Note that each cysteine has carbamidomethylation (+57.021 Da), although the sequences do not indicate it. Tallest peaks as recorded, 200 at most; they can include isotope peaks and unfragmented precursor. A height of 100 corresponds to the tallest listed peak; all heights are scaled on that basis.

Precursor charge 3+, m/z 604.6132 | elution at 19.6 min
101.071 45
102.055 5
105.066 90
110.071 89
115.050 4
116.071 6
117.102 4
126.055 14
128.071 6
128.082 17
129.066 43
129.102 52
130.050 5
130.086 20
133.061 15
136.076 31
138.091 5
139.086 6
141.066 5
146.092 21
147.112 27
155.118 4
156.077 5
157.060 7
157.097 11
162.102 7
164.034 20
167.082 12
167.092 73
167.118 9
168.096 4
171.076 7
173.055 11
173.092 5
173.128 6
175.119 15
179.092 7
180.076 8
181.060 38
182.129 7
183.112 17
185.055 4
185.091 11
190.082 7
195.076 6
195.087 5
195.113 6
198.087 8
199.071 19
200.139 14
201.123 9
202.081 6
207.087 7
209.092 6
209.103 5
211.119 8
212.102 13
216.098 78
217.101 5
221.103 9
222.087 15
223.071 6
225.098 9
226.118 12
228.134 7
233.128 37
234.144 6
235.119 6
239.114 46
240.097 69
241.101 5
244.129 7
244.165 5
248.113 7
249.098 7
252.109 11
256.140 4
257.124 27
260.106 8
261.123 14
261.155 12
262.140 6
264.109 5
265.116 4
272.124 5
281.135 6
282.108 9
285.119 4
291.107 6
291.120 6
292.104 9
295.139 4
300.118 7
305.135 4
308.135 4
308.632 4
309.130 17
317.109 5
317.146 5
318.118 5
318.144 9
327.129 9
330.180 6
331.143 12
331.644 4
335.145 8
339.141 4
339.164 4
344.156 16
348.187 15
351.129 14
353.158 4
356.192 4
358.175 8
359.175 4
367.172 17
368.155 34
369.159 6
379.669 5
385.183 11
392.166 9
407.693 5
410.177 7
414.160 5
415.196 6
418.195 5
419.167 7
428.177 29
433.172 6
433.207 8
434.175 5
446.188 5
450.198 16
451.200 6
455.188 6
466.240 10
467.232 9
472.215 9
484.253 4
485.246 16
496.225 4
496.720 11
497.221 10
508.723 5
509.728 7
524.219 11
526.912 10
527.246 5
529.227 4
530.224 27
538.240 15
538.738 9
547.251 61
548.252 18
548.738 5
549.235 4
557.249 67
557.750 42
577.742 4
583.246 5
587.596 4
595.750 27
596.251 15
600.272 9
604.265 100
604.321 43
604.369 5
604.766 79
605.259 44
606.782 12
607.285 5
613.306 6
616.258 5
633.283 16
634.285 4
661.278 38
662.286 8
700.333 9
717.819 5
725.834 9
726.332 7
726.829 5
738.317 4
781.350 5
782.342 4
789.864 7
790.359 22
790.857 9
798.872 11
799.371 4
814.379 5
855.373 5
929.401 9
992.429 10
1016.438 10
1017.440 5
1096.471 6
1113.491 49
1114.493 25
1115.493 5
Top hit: SQQQQVPSDNSQHSNK, firm
Formula: C71H114N26O30; Calculated mass: 1810.8194 Da; Precursor error: -0.9 ppm; Intensity explained: 31%; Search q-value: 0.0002; Order taken from the database: S1-Q2
Annotation: y1 = 147.112 | y2 = 261.155 | y3 = 348.187 | y4 = 485.246 | y5 = 613.306 | y6 = 700.333 | y7 = 814.379 | y7^2+ = 407.693 | y8 = 929.401 | y9 = 1016.438 | y9^2+ = 508.723 | y10 = 1113.491 | y10^2+ = 557.249 | y11^2+ = 606.782 | y14^2+ = 798.872 | b2 = 216.098 | b3 = 344.156 | b4 = 472.215 | b5 = 600.272 | y1-H2O = 129.102 | y1-NH3 = 130.086 | y2-NH3 = 244.129 | y3-H2O = 330.180 | y4-H2O = 467.232 | y10-NH3 = 1096.471 | y10-NH3^2+ = 548.738 | y13-H2O^2+ = 725.834 | y14-H2O^2+ = 789.864 | y14-NH3^2+ = 790.359 | b2-H2O = 198.087 | b2-NH3 = 199.071 | b3-NH3 = 327.129 | b4-NH3 = 455.188 | b5-NH3 = 583.246 | internal PSD-H2O = 282.108 | internal PSD = 300.118 | internal SDN = 317.109 | internal SQH-H2O = 335.145 | internal HSN = 339.141 | internal SQH = 353.158 | internal QQV = 356.192 | internal QQQ = 385.183 | internal PSDN = 414.160 | internal QQQV = 484.253 | immonium Q = 101.071 | immonium H = 110.071 | b2 M+1 = 217.101 | y10-NH3^2+ M+1 = 549.235 | y10^2+ M+1 = 557.750 | y11^2+ M+1 = 607.285 | y13-H2O^2+ M+1 = 726.332 | y13-H2O^2+ M+2 = 726.829 | y14-NH3^2+ M+1 = 790.857 | y14^2+ M+1 = 799.371 | y9 M+1 = 1017.440 | y10 M+1 = 1114.493 | y10 M+2 = 1115.493

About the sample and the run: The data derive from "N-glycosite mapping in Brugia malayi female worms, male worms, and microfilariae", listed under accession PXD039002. Taxonomy: Brugia malayi. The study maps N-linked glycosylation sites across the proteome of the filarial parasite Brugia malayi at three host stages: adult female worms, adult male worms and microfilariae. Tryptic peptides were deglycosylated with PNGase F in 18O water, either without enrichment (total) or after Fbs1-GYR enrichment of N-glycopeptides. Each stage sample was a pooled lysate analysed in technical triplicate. Sample details: material: microfilariae; time: microfilariae; treatment: PNGase F deglycosylation in 18O water; extract: total tryptic peptides (no enrichment). Cleavage enzyme: trypsin. Instrument and fragmentation method: Q Exactive, HCD.